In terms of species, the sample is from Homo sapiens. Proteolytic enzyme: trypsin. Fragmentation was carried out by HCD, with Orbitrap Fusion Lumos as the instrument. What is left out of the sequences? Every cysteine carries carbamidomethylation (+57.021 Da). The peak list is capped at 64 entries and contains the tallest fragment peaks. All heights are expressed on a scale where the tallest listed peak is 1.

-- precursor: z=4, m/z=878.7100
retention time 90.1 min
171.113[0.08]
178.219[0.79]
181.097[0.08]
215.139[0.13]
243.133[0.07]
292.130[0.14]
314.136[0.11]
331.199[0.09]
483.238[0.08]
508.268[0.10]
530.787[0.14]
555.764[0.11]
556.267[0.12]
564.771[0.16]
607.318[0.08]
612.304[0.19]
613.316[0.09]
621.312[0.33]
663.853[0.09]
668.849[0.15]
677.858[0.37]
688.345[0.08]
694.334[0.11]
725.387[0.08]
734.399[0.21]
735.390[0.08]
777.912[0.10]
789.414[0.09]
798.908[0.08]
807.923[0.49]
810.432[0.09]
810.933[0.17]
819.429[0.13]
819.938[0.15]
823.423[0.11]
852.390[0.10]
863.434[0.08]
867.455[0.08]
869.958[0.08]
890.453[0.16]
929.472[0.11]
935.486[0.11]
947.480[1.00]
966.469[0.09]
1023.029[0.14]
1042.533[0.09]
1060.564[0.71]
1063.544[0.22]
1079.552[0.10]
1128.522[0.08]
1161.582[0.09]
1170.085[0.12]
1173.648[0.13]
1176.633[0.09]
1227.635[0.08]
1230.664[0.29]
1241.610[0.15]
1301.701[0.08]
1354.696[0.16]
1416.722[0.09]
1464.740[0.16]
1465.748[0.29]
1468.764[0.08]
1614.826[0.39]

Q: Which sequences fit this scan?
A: EIDKNDHLYILLSTLEPTDAGILGTTK[GG]DSPK - 98%

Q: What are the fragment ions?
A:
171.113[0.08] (internal GI)
178.219[0.79] (?)
181.097[0.08] (?)
215.139[0.13] (a(2))
243.133[0.07] (b(2))
292.130[0.14] (?)
314.136[0.11] (internal PTD)
331.199[0.09] (y(3))
483.238[0.08] (b(8)(2+))
508.268[0.10] (?)
530.787[0.14] (y(9)(2+))
555.764[0.11] (b(9)-H2O(2+))
556.267[0.12] (b(9)-NH3(2+))
564.771[0.16] (b(9)(2+))
607.318[0.08] (y(11)-NH3(2+))
612.304[0.19] (b(10)-H2O(2+))
613.316[0.09] (?)
621.312[0.33] (b(10)(2+))
663.853[0.09] (?)
668.849[0.15] (b(11)-H2O(2+))
677.858[0.37] (b(11)(2+))
688.345[0.08] (?)
694.334[0.11] (?)
725.387[0.08] (b(12)-H2O(2+))
734.399[0.21] (b(12)(2+))
735.390[0.08] (?)
777.912[0.10] (b(13)(2+))
789.414[0.09] (y(6))
798.908[0.08] (y(15)-H2O(2+))
807.923[0.49] (y(15)(2+))
810.432[0.09] (?)
810.933[0.17] (?)
819.429[0.13] (b(14)-H2O(2+))
819.938[0.15] (b(14)-NH3(2+))
823.423[0.11] (?)
852.390[0.10] (b(7))
863.434[0.08] (y(16)-H2O(2+))
867.455[0.08] (?)
869.958[0.08] (?)
890.453[0.16] (y(7))
929.472[0.11] (y(8)-H2O)
935.486[0.11] (?)
947.480[1.00] (y(8))
966.469[0.09] (?)
1023.029[0.14] (y(19)(2+))
1042.533[0.09] (y(9)-H2O)
1060.564[0.71] (y(9))
1063.544[0.22] (?)
1079.552[0.10] (y(20)(2+))
1128.522[0.08] (b(9))
1161.582[0.09] (b(21)-NH3(2+))
1170.085[0.12] (b(21)(2+))
1173.648[0.13] (y(10))
1176.633[0.09] (?)
1227.635[0.08] (?)
1230.664[0.29] (y(11))
1241.610[0.15] (b(10))
1301.701[0.08] (y(12))
1354.696[0.16] (b(11))
1416.722[0.09] (y(13))
1464.740[0.16] (?)
1465.748[0.29] (?)
1468.764[0.08] (?)
1614.826[0.39] (y(15))

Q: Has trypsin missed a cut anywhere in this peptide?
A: 1 left uncut: after K4.

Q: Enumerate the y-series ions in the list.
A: y3, y6, y7, y8, y9, y10, y11, y12, y13, y15, y19 and y20.